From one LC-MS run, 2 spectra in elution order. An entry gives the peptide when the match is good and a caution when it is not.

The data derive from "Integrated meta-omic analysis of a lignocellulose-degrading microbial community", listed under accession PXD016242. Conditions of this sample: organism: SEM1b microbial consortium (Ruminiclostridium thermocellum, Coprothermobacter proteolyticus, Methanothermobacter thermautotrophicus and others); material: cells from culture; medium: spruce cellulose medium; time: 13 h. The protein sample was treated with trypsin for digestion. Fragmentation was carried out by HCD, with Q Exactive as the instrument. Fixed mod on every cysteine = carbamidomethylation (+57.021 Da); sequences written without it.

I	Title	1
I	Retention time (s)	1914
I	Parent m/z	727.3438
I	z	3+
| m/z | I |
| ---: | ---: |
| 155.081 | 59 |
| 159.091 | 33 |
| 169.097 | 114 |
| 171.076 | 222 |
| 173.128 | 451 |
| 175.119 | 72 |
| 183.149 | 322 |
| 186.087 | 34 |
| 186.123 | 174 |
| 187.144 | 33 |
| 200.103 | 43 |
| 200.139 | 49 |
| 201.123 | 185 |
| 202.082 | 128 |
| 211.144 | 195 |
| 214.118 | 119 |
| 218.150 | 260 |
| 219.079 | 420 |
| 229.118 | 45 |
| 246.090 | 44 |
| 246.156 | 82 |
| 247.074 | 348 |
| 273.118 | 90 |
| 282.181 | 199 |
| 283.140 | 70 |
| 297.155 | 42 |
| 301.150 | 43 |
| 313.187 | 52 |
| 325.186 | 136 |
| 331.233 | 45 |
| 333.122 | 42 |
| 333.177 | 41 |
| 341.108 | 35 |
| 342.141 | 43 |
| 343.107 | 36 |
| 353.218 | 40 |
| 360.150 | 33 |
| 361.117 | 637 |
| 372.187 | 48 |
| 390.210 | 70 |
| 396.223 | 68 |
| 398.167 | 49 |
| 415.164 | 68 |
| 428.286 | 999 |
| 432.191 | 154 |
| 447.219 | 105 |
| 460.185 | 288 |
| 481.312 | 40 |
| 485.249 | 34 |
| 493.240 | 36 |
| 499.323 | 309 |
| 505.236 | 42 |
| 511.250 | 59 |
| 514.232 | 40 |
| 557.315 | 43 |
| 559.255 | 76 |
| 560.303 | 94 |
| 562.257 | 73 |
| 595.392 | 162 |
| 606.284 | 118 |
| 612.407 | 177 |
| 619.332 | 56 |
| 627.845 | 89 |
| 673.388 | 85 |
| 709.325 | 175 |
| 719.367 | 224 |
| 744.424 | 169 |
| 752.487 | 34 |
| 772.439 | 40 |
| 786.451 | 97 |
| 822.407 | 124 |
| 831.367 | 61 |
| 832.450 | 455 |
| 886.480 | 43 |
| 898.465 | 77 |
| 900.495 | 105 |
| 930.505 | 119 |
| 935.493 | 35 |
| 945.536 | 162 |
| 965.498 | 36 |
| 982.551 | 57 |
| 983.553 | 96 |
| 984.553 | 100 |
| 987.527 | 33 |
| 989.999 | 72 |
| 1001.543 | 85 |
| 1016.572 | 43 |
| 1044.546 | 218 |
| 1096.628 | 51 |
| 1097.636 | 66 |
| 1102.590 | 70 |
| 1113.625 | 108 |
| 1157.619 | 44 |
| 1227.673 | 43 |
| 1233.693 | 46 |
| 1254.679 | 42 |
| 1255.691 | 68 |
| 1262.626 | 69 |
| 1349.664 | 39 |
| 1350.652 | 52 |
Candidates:
1) DMNIVSNASCTTNCLAPIAK, secure, 98%
Intensity explained: 35%; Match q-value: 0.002; Taxon: Thermoclostridium stercorarium
Matched peaks: 200.139 -> y2-H2O, 201.123 -> y2-NH3, 218.150 -> y2, 219.079 -> a2, 247.074 -> b2, 273.118 -> int SNA, 282.181 -> int LAP, 283.140 -> int VSN-H2O, 301.150 -> int VSN, 331.233 -> y3, 333.122 -> a3, 343.107 -> b3-H2O, 353.218 -> int APIA, 360.150 -> int SNAS, 361.117 -> b3, 372.187 -> int VSNA, 428.286 -> y4, 499.323 -> y5, 612.407 -> y6, 772.439 -> y7, 886.480 -> y8, 987.527 -> y9

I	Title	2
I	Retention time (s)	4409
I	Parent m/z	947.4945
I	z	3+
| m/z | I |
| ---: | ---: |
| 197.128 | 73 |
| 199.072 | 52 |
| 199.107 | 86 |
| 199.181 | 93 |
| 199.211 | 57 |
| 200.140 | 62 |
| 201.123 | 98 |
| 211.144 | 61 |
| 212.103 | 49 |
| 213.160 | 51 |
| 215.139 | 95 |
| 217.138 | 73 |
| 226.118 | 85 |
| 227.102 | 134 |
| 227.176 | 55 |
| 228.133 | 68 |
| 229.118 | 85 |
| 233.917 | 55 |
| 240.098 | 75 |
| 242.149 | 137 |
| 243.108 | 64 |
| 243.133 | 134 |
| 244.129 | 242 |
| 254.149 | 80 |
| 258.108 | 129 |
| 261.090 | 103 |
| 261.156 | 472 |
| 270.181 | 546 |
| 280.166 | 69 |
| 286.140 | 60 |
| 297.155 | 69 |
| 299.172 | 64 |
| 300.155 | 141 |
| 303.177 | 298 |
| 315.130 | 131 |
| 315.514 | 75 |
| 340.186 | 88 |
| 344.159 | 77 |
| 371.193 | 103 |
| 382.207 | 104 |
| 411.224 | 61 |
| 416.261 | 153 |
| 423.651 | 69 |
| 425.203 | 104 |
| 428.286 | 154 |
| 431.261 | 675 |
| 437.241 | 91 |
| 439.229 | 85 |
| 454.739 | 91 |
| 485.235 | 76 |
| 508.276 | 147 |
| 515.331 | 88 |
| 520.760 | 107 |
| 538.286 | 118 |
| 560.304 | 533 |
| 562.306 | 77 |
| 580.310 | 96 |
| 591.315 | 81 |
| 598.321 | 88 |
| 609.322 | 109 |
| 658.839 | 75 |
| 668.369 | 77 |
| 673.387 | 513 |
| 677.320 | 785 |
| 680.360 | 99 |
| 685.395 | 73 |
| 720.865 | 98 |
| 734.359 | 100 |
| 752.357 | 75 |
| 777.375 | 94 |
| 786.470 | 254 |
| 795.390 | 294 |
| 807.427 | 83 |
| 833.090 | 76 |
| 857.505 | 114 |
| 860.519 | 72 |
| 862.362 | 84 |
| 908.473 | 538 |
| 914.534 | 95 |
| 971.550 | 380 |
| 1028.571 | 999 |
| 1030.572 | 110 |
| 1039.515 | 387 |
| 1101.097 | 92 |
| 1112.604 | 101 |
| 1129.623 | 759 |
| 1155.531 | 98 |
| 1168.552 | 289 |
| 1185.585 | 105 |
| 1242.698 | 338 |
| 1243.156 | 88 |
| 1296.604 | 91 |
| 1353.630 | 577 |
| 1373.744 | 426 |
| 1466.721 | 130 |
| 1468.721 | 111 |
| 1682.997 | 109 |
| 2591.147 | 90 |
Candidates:
1) TPPELAADIMDRGIMLTGGGALLSGLDR, uncertain, 50%
2) another sequence or form, uncertain, 50%
Matched peaks: 199.107 -> b2, 425.203 -> b4, 508.276 -> y11++, 538.286 -> b5, 591.315 -> b6-H2O, 609.322 -> b6, 680.360 -> b7, 777.375 -> b8-H2O, 795.390 -> b8, 908.473 -> b9, 1039.515 -> b10